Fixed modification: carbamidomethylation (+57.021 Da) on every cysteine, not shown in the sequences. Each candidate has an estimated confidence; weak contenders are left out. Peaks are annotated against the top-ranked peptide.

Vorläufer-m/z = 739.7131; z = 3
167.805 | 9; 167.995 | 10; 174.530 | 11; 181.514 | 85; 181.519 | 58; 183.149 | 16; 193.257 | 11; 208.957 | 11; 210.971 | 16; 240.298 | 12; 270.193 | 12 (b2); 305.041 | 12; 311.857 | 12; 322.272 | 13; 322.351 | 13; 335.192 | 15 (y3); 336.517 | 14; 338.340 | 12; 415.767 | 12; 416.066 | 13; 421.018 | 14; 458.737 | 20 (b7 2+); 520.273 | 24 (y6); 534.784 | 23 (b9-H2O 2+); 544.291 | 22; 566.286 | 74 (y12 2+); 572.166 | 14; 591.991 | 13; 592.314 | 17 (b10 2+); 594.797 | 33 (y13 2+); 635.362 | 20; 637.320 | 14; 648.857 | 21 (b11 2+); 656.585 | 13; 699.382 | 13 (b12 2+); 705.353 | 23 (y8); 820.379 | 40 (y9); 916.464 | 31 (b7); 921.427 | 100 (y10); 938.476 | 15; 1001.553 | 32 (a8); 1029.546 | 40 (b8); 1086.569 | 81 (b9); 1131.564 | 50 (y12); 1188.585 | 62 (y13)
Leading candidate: LRFNQEQLGPITDNAGGATSK
Est. probability: 0.99
Elemental formula: C94H153N29O33
Calculated mass: 2216.1186 Da
Precursor error: -0.5 ppm
Share of listed intensity explained: 61%
Cleavages seen: 10 of 20
Protein match: 1,3-beta-glucan synthase (CHLRE_03g198200v5, A0A2K3DYT3)
Position in protein: 280-300
Species: Chlamydomonas reinhardtii
Measured neutral mass: 2216.117 Da

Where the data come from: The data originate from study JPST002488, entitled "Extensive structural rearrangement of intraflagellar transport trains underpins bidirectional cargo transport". In terms of species, the sample is from Chlamydomonas reinhardtii. Deciliated cilia cross-linked in situ with 1 mM DSSO, acetone precipitated, reduced, alkylated, digested with trypsin/LysC, C18 desalted, fractionated by Superdex 30 size exclusion chromatography; Orbitrap Eclipse LC-MS with FAIMS at several compensation voltages. Conditions of this sample: strain: CC-4422 (dhc1b-3, mt+); genotype: dhc1b-3 temperature-sensitive dynein-2 heavy chain mutant; material: cilia; treatment: 34 °C for 10 hours, in situ DSSO cross-linking; medium: Tris-acetate-phosphate (TAP); extract: DSSO cross-linked peptides, size exclusion chromatography fraction; fraction: SEC C4. Digestion enzyme: trypsin. The instrument used was Orbitrap Eclipse.